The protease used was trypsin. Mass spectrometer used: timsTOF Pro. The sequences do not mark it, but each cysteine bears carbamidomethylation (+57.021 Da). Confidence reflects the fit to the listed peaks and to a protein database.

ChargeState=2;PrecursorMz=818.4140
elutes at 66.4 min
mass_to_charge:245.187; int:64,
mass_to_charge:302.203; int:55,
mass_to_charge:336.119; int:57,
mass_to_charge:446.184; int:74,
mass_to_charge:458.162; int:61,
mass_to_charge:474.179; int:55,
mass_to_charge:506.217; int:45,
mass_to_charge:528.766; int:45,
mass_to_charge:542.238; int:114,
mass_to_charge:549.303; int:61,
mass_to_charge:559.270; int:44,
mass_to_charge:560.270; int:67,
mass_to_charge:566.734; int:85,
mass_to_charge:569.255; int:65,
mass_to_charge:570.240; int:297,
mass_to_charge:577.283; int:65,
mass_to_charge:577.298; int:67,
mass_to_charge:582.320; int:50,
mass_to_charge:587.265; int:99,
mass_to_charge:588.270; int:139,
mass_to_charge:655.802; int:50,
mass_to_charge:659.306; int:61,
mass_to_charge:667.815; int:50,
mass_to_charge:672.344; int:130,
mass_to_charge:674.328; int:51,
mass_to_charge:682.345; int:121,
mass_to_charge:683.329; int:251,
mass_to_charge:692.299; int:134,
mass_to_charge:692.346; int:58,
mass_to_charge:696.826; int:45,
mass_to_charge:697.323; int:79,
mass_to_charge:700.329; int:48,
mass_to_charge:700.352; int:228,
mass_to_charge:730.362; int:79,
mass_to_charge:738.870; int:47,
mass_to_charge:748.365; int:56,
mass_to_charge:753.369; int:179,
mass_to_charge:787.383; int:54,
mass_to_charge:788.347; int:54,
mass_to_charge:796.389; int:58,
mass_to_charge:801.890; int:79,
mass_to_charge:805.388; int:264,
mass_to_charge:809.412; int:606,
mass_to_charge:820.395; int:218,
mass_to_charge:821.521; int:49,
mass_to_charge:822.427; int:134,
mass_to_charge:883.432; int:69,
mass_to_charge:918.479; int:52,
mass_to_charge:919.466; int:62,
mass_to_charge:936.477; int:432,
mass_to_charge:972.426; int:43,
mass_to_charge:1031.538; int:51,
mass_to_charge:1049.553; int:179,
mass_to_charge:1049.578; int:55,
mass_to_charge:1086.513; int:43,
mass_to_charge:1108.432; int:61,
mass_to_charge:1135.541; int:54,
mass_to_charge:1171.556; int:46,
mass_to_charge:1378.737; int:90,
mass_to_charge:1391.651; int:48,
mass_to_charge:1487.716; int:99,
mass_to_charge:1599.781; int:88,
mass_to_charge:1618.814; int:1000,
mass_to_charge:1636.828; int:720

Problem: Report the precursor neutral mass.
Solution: 1634.813 Da, obtained as 2 × (m/z − 1.00728).

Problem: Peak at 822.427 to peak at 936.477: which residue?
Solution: Taking the difference yields 114.050, in agreement with asparagine (N), residue mass 114.043.

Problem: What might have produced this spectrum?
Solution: QESELINNKDYGLL
Confidence in the match: 0.99

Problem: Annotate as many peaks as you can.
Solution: 245.187 (y2); 302.203 (y3); 336.119 (int. DYG); 446.184 (a4); 474.179 (b4); 528.766 (b9(2+)); 559.270 (a5); 569.255 (b5-18); 570.240 (b5-17); 577.283 (b10-18(2+)); 587.265 (b5); 659.306 (b11-17(2+)); 667.815 (b11(2+)); 682.345 (b6-18); 683.329 (b6-17); 700.352 (b6); 796.389 (b7-18); 809.412 (precursor-18(2+)); 822.427 (y7); 918.479 (y8-18); 919.466 (y8-17); 936.477 (y8); 1031.538 (y9-18); 1049.553 (y9); 1171.556 (b10); 1378.737 (y12); 1391.651 (b12); 1487.716 (b13-17)